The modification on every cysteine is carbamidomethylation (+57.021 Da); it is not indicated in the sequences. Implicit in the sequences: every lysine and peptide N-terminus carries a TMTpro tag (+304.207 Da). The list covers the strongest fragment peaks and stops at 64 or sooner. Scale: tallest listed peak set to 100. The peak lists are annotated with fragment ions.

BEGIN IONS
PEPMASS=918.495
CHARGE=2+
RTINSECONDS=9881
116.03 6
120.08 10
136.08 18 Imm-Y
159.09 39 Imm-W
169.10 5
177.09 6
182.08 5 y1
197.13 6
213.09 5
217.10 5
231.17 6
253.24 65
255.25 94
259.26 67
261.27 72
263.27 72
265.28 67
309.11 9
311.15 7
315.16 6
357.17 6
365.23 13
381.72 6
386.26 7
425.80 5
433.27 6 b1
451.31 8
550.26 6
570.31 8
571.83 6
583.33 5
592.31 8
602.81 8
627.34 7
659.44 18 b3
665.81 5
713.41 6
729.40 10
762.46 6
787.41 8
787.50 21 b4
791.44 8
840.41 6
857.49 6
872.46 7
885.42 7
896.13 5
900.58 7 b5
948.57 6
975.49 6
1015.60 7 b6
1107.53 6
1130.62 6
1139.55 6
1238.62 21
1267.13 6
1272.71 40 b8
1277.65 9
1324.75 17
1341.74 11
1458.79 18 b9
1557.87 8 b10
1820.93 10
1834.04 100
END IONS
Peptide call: QLIQIDQEWVPY
Certainty: 0.99
Other contenders: none in contention
Mods: only the fixed ones
Calculated mass: 1834.9790 Da
Explained intensity: 18%
Source protein: Branched-chain-amino-acid aminotransferase (Bcat1, A0A8C2M2P4)
Precursor neutral mass: 1834.975 Da
Specificity: one end was not made by the enzyme
Order taken from the database: Q7-E8

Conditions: Sample from Cricetulus griseus. Sample conditions: run type: fraction series; strain: CHO-K1 GS; material: cells; extract: tryptic peptides, high pH reversed-phase fraction; fraction: fraction 3. The protease used was trypsin. Measurements were performed with timsTOF Pro as the instrument.